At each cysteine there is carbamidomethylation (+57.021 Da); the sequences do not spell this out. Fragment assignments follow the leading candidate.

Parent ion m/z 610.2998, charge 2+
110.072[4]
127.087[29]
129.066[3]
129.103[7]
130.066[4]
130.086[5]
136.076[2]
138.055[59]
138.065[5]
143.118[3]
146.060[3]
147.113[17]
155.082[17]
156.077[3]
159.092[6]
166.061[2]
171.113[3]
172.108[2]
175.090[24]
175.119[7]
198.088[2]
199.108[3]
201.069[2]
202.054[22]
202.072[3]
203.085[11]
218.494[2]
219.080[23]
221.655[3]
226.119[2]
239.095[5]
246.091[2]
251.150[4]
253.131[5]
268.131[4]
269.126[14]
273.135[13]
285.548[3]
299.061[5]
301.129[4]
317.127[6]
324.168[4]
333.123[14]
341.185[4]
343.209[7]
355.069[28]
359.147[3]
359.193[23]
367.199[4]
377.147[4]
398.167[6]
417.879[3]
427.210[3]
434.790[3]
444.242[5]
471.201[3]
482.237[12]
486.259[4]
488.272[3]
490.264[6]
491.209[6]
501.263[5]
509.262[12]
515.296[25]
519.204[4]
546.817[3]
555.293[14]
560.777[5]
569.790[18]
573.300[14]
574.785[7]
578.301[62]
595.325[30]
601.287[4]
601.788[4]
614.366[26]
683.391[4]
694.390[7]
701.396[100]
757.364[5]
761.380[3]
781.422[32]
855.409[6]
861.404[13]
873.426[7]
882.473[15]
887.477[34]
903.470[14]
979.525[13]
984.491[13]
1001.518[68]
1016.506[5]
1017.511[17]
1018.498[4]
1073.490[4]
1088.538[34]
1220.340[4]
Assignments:
701.396 y6
1001.518 y8
578.301 precursor-CH4SO++
887.477 y7
614.366 y5
515.296 y4
219.080 b2
359.193 y3
147.113 y1
155.082 b2-CH4SO
333.123 b3
269.126 b3-CH4SO
861.404 b7
984.491 y8-NH3
129.103 y1-H2O
574.785 y9++
343.209 int SVR
159.092 imm W
491.209 a4
130.086 y1-NH3
501.263 y8++
444.242 y7++
519.204 b4
1073.490 b9
601.788 precursor-NH3++
683.391 y6-H2O
601.287 precursor-H2O++
341.185 y3-H2O
201.069 b2-H2O
Interpretation: AM(ox)NWSVRPDK
ID confidence: 99%
Could also be: none close
Modified residues: oxidation on M2; Theoretical neutral mass: 1218.5815 Da; Share of listed intensity explained: 46%; Bonds covered: 8 of 9; Species: Homo sapiens; Precursor neutral mass: 1218.585 Da

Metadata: Sample from Homo sapiens. MS2 fragmentation method: HCD.